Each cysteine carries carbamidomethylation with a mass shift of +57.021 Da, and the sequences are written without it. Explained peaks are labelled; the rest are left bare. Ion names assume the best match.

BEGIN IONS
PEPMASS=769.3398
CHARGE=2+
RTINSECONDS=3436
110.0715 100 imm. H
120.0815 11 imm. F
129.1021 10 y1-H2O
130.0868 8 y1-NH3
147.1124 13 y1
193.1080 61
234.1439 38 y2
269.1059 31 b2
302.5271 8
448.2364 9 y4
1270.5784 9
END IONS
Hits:
1) HMGTNWTFDVDSK 90%
Elemental formula: C67H96N18O22S; Monoisotopic mass: 1536.6667 Da; Intensity explained: 74%; Order taken from the database: H1-M2, G3-D9, V10-D11

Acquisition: The sample derives from Microbacterium sp. LEw-1055. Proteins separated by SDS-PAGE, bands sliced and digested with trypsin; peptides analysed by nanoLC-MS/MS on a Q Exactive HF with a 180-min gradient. Recorded for this sample: strain: Viu22. Protein cleavage by trypsin. Acquired on Q Exactive HF.